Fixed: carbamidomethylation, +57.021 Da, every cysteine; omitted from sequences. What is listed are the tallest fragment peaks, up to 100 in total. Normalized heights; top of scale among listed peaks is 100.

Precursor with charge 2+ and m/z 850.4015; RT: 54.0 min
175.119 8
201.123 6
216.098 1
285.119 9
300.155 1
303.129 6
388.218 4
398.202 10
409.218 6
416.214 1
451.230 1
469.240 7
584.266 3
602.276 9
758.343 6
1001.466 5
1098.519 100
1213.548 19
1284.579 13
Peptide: TGGSLADPGSVAYN(deam)FSR
Posterior probability: 95%
Close rivals: none
Elemental formula: C73H110N20O27
Precursor error: +2.1 ppm
Explained intensity: 99%
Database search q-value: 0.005
Residues whose order the peaks leave open: T1-G3, G9-V11, A12-N14, F15-S16
Annotated peaks: y1 175.119; internal SL 201.123; b3 216.098; b4-H2O 285.119; internal LAD 300.155; b4 303.129; a5 388.218; b5-H2O 398.202; y3 409.218; b5 416.214; b6-H2O 469.240; b7-H2O 584.266; b7 602.276; y6 758.343; y9 1001.466; y10 1098.519; y11 1213.548; y12 1284.579

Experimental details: Sample conditions: organism: Homo sapiens; material: dental calculus (ancient). Enzyme: trypsin. Instrument: Q Exactive HF.